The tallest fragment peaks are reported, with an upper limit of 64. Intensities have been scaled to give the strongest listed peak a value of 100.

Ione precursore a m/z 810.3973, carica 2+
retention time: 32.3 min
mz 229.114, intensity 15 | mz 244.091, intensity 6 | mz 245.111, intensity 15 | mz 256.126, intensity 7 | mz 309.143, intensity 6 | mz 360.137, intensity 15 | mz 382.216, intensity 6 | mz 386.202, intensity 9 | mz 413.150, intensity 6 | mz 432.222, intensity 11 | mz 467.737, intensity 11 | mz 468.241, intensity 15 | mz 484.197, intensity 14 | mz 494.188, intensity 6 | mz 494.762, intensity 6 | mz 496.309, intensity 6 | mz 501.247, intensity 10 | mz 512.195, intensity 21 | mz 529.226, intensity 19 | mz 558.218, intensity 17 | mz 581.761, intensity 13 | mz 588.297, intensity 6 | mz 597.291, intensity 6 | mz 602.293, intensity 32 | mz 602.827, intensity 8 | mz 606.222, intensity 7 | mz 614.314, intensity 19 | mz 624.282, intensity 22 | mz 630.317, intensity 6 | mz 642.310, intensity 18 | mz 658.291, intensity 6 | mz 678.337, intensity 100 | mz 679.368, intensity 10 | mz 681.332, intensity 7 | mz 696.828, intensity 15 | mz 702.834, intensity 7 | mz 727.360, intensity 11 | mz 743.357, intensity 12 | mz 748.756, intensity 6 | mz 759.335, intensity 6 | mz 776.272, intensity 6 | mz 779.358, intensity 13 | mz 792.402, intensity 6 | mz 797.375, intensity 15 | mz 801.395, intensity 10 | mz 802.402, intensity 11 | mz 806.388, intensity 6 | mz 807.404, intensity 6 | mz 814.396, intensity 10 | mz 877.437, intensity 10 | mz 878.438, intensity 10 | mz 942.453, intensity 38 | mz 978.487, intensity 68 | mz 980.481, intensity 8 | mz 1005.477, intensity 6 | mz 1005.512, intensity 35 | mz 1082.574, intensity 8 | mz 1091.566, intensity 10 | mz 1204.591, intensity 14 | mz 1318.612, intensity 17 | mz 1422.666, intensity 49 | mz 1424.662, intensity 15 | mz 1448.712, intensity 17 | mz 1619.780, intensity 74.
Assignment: LDGENITAQPMFQR
Estimated confidence: fairly high
Also possible: none
Error: +1.7 ppm; Intensity explained: 43%; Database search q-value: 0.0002; Taxon: Caulobacter vibrioides; Precursor neutral mass: 1618.780 Da
Assignments: y5 at 678.337, parent at 1619.780, y8 at 978.487, b9 at 942.453, b5-NH3 at 512.195, b5 at 529.226, a6 at 614.314, b6 at 642.310, b8-NH3 at 797.375, b7 at 743.357, b8 at 814.396, y7 M+1 at 878.438, parent-H2O 2+ at 801.395, y7 at 877.437, y9 at 1091.566

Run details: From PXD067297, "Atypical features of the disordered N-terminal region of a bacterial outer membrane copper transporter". The sample under study is from Caulobacter vibrioides NA1000. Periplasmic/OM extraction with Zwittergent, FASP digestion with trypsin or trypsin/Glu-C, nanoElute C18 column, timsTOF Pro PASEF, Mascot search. Experimental condition: strain: NA1000; medium: PYE. The peptides result from digestion with trypsin. Instrument | timsTOF Pro.